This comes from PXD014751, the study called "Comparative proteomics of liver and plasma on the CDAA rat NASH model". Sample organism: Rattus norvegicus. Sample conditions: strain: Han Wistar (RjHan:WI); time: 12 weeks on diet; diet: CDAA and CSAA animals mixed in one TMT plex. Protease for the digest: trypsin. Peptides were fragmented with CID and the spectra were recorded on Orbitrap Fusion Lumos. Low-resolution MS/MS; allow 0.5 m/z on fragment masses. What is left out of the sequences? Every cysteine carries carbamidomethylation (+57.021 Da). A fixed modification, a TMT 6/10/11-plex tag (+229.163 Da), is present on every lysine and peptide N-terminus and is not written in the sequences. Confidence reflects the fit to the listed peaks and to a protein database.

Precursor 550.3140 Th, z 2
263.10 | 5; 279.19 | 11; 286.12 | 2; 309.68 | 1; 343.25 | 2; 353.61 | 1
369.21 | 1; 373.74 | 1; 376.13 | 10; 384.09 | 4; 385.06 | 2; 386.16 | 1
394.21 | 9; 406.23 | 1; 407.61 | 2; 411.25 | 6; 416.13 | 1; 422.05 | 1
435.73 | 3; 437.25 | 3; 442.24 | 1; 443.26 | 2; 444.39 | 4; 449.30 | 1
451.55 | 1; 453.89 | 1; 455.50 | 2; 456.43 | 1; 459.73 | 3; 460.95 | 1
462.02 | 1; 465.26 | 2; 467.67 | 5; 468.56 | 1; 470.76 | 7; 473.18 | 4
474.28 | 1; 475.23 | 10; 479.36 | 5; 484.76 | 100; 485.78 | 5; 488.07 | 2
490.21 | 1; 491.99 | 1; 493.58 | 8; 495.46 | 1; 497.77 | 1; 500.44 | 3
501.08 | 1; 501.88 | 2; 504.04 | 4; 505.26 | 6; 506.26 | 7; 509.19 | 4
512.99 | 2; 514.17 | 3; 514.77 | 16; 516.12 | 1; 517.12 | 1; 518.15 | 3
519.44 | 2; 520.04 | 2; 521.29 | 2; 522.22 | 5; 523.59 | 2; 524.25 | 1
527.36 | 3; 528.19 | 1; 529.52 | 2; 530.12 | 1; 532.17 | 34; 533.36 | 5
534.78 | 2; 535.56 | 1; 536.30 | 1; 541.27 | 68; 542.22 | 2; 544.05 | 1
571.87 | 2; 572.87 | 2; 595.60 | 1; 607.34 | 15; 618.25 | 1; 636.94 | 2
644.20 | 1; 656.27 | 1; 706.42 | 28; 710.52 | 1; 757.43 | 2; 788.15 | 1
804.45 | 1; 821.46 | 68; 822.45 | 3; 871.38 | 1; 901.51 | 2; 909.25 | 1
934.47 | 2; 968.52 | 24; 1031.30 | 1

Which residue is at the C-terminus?
Leucine or isoleucine, i.e. L/I.

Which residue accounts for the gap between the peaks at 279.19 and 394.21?
Measured gap 115.02 versus residue mass 115.03: a match to aspartate (D).

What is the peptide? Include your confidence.
* ITYVDFL (very high, 99%)

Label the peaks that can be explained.
821.46 [b(5)], 541.27 [parent-H2O++], 706.42 [b(4)], 968.52 [b(6)], 607.34 [b(3)], 279.19 [y(2)], 376.13 [y(3)-H2O], 475.23 [y(4)-H2O], 394.21 [y(3)], 444.39 [b(2)], 822.45 [b(5) 13C], 757.43 [y(6)]